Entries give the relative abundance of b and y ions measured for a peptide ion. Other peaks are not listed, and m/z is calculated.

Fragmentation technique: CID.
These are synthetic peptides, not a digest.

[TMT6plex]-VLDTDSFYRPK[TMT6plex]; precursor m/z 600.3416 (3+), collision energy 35
	1007.525 = 0.04 = b7
	860.456 = 0.04 = b6
	773.424 = 0.51 = b5
	735.893 = 0.21 = y10++
	712.375 = 0.01 = b10++
	679.351 = 0.06 = y9++
	663.848 = 0.08 = b9++
	658.397 = 0.01 = b4
	621.838 = 0.29 = y8++
	571.314 = 0.02 = y7++
	557.350 = 0.26 = b3
	513.800 = 1.00 = y6++
	473.328 = 0.26 = y2
	470.284 = 0.02 = y5++
	442.323 = 0.03 = b2
	396.750 = 0.01 = y4++
	376.276 = 0.03 = y1
	329.239 = 0.06 = b1
	237.168 = 0.01 = y2++

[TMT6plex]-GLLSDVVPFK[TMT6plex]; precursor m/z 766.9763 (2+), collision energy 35
	1246.761 = 0.02 = y9
	1157.677 = 0.04 = b9
	1133.677 = 0.09 = y8
	1020.593 = 0.14 = y7
	1010.608 = 0.01 = b8
	933.561 = 0.07 = y6
	913.556 = 0.66 = b7
	818.534 = 0.30 = y5
	814.487 = 0.37 = b6
	719.465 = 0.20 = y4
	715.419 = 0.60 = b5
	620.397 = 1.00 = y3
	600.392 = 0.08 = b4
	523.344 = 0.04 = y2
	513.360 = 0.14 = b3
	400.276 = 0.13 = b2
	376.276 = 0.17 = y1
	287.192 = 0.04 = b1

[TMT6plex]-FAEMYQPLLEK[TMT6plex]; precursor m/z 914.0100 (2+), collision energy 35
	1451.744 = 0.21 = b10
	1450.781 = 0.18 = y10
	1379.744 = 0.09 = y9
	1322.702 = 0.12 = b9
	1250.702 = 0.25 = y8
	1209.618 = 0.13 = b8
	1119.661 = 0.26 = y7
	1096.533 = 0.02 = b7
	999.481 = 0.67 = b6
	956.598 = 0.14 = y6
	871.422 = 0.43 = b5
	828.539 = 1.00 = y5
	731.486 = 0.05 = y4
	708.359 = 0.28 = b4
	690.376 = 0.02 = y9++
	618.402 = 0.19 = y3
	577.318 = 0.37 = b3
	560.334 = 0.01 = y7++
	505.318 = 0.15 = y2
	448.276 = 0.11 = b2
	414.773 = 0.01 = y5++
	377.239 = 0.13 = b1
	376.276 = 0.27 = y1

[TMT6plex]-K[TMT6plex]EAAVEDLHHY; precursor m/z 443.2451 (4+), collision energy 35
	813.353 = 0.07 = y6
	794.946 = 0.04 = b10++
	726.417 = 0.07 = b9++
	684.310 = 0.16 = y5
	657.887 = 0.09 = b8++
	601.345 = 0.61 = b7++
	592.273 = 0.03 = y10++
	569.283 = 0.06 = y4
	543.832 = 0.19 = b6++
	530.300 = 0.27 = b10+++
	484.613 = 0.05 = b9+++
	479.310 = 0.89 = b5++
	456.199 = 0.14 = y3
	429.776 = 1.00 = b4++
	407.180 = 0.03 = y6++
	394.258 = 0.19 = b3++
	358.739 = 0.05 = b2++
	342.659 = 0.13 = y5++
	319.140 = 0.07 = y2
	285.145 = 0.42 = y4++
	228.603 = 0.04 = y3++
	182.081 = 0.05 = y1

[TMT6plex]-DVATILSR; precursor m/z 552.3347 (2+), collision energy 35
	929.551 = 0.23 = b7
	842.518 = 0.30 = b6
	759.472 = 0.30 = y7
	729.434 = 0.50 = b5
	660.404 = 0.16 = y6
	616.350 = 0.26 = b4
	589.367 = 0.85 = y5
	515.303 = 1.00 = b3
	488.319 = 0.06 = y4
	444.266 = 0.12 = b2
	375.235 = 0.05 = y3
	345.197 = 0.35 = b1
	330.706 = 0.02 = y6++
	262.151 = 0.03 = y2
	175.119 = 0.17 = y1

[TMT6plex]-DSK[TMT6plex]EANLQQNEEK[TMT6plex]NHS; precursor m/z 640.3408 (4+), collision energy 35
	1216.694 = 0.01 = b7
	1214.596 = 0.01 = y8
	1086.538 = 0.04 = y7
	972.495 = 0.05 = y6
	922.973 = 0.11 = b12++
	885.434 = 0.01 = y13++
	858.452 = 0.18 = b11++
	843.452 = 0.07 = y5
	820.913 = 0.04 = y12++
	818.438 = 0.02 = b15+++
	793.931 = 0.21 = b10++
	789.487 = 0.14 = b3
	785.395 = 0.05 = y11++
	772.751 = 1.00 = b14+++
	738.722 = 0.13 = y15+++
	736.909 = 0.17 = b9++
	734.737 = 0.52 = b13+++
	728.373 = 0.10 = y10++
	714.410 = 0.09 = y4
	709.711 = 0.01 = y14+++
	672.880 = 0.30 = b8++
	608.851 = 0.29 = b7++
	607.802 = 0.62 = y8++
	590.625 = 0.05 = y13+++
	552.308 = 0.34 = b6++
	547.611 = 0.02 = y12+++
	543.773 = 0.04 = y7++
	523.932 = 0.03 = y11+++
	495.287 = 0.13 = b5++
	486.751 = 0.04 = y6++
	485.918 = 0.02 = y10+++
	459.768 = 0.12 = b4++
	432.229 = 0.01 = b2
	422.230 = 0.03 = y5++
	395.247 = 0.07 = b3++
	357.152 = 0.04 = y3
	345.197 = 0.08 = b1
	243.109 = 0.03 = y2

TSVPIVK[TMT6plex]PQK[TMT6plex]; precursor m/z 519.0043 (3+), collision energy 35
	954.619 = 0.02 = b7
	683.963 = 0.04 = y8++
	634.429 = 1.00 = y7++
	601.387 = 0.42 = y3
	597.361 = 0.04 = b6
	585.902 = 0.04 = y6++
	529.360 = 0.11 = y5++
	504.334 = 0.05 = y2
	498.292 = 0.12 = b5
	479.826 = 0.11 = y4++
	477.813 = 0.21 = b7++
	376.276 = 0.04 = y1
	301.197 = 0.07 = y3++
	288.155 = 0.04 = b3

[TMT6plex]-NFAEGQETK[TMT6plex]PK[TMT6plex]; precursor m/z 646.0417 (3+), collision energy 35
	1463.789 = 0.01 = b9
	1245.757 = 0.01 = y7
	1106.532 = 0.04 = b8
	1060.677 = 0.03 = y5
	1005.484 = 0.25 = b7
	931.634 = 0.08 = y4
	876.441 = 0.13 = b6
	830.586 = 0.05 = y3
	796.956 = 0.39 = y10++
	780.925 = 0.02 = b10++
	748.383 = 0.06 = b5
	732.398 = 0.54 = b9++
	723.422 = 0.48 = y9++
	691.361 = 0.40 = b4
	687.903 = 0.13 = y8++
	623.382 = 0.70 = y7++
	594.871 = 0.10 = y6++
	562.319 = 0.18 = b3
	530.842 = 0.11 = y5++
	491.282 = 0.16 = b2
	473.328 = 1.00 = y2
	466.321 = 0.68 = y4++
	415.797 = 0.14 = y3++
	376.276 = 0.09 = y1
	344.213 = 0.11 = b1
	188.642 = 0.02 = y1++

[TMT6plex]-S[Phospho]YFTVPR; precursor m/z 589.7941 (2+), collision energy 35
	1004.469 = 0.02 = b6
	907.416 = 0.19 = b5
	808.348 = 0.05 = b4
	782.420 = 1.00 = y6
	707.300 = 0.47 = b3
	619.356 = 0.28 = y5
	560.232 = 0.03 = b2
	472.288 = 0.58 = y4
	397.169 = 0.47 = b1
	371.240 = 0.67 = y3
	272.172 = 0.97 = y2
	175.119 = 0.19 = y1